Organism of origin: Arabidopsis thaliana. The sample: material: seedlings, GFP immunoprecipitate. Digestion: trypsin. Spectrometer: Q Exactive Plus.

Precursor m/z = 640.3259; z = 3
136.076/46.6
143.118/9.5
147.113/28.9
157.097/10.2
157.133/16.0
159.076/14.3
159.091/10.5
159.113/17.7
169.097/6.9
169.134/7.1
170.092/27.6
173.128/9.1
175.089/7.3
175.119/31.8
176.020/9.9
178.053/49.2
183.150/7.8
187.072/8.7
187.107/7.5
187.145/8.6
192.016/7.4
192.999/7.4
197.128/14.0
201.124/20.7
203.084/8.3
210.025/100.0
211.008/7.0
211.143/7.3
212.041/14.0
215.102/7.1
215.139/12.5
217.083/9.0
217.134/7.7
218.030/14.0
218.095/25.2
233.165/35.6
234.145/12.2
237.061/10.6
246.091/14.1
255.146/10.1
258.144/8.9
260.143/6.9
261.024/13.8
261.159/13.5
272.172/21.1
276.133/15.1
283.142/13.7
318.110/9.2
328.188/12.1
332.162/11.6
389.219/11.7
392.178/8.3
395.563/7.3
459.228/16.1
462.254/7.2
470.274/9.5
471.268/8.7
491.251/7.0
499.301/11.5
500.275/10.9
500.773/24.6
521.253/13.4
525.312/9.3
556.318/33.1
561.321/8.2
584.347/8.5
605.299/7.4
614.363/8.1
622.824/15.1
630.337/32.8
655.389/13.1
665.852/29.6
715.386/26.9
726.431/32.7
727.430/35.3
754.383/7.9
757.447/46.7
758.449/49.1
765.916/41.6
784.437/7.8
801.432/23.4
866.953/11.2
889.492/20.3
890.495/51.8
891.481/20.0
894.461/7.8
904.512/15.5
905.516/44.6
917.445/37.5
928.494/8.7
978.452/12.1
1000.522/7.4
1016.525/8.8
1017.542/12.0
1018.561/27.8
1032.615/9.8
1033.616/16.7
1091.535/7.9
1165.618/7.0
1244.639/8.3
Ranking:
  DAMATVAPYAPVTYHRR | 99%
Modified residues: none; Molecular formula: C85H131N25O24S; Calculated mass: 1917.9520 Da; Explained intensity: 17%; Order taken from the database: D1-A2, P8-Y9, P11-R16
Peak identities:
| m/z | ion |
|---|---|
| 136.076 | Y immonium |
| 765.916 | y13++ |
| 630.337 | y10++ |
| 175.119 | y1 |
| 665.852 | y11++ |
| 715.386 | y12++ |
| 801.432 | y14++ |
| 159.076 | a2 |
| 866.953 | y15++ |
| 500.275 | y8++ |
| 318.110 | b3 |
| 187.072 | b2 |
| 928.494 | y7 |